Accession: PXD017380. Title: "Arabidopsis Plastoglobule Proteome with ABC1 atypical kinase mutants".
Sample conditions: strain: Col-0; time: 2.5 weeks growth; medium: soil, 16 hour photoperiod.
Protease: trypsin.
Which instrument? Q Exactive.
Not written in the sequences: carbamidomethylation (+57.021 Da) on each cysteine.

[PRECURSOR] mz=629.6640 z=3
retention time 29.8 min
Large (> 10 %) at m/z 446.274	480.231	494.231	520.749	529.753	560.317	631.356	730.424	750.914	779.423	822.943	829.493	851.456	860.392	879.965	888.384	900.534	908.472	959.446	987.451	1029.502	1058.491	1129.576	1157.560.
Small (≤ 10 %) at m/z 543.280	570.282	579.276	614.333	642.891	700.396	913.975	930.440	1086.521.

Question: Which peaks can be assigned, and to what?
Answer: 446.27 y(4)+, 494.23 b(11)++, 520.75 b(12)-H2O++, 529.75 b(12)++, 560.32 y(5)+, 570.28 b(13)-H2O++, 579.28 b(13)++, 614.33 y(6)-NH3+, 631.36 y(6)+, 700.40 y(13)++, 730.42 y(7)+, 750.91 y(14)++, 779.42 y(15)++, 822.94 y(16)++, 829.49 y(8)+, 851.46 y(17)++, 860.39 a(10)+, 879.97 y(18)++, 888.38 b(10)+, 900.53 y(9)+, 908.47 y(19)++, 987.45 b(11)+, 1058.49 b(12)+, 1157.56 b(13)+

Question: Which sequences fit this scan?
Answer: AGGGSGTDREVAVVANLSAR
Estimated confidence: 0.99

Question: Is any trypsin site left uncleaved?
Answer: Number missed: 1, directly after R9.

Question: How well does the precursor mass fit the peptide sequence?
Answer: The mass error is +5.1 ppm, as the calculated m/z is 629.6608.